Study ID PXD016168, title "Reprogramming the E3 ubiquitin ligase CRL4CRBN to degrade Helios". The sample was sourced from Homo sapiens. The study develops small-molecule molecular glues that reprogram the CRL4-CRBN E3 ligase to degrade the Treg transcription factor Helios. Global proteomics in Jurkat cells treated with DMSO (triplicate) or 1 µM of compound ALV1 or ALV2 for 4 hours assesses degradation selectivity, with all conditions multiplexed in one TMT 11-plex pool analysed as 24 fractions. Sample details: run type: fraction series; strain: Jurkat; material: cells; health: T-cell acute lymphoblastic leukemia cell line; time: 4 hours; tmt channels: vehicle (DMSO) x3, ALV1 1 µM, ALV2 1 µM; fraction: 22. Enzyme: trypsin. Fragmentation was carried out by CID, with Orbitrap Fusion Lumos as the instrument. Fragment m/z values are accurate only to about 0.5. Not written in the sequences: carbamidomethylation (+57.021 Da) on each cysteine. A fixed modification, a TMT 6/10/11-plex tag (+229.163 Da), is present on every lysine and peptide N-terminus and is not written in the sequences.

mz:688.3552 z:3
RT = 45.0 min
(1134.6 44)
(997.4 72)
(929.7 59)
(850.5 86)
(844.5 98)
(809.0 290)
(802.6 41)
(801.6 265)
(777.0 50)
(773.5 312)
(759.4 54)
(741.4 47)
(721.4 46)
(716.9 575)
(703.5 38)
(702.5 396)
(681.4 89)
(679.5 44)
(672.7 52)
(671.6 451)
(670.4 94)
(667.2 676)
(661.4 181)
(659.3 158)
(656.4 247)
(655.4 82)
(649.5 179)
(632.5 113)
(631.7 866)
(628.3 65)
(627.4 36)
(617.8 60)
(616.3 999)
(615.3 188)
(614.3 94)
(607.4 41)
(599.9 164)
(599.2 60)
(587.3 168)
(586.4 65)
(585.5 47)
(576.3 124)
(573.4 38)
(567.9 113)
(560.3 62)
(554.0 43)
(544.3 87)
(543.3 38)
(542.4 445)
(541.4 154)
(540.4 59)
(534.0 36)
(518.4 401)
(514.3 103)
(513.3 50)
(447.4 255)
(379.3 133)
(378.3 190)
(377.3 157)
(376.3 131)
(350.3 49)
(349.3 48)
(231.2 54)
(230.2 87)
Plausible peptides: {"ACMEEM(+15.99)HQVAIAAK": "98%"}
Modifications: oxidation on M6 | Bonds covered: 10 of 13 | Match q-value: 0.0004 | Order taken from the database: A1-E4
Peak identities:
y1: 376.3
y2: 447.4
y3: 518.4
y5: 702.5
y6: 801.6
y7: 929.7
y8++: 534.0
y9++: 607.4
b4: 721.4
b5: 850.5
b6: 997.4
b7: 1134.6
b7++: 567.9
b9++: 681.4
b10++: 716.9
b11++: 773.5
b12++: 809.0
b13++: 844.5
b8++ or y4: 631.7
y5 M+1: 703.5
y6 M+1: 802.6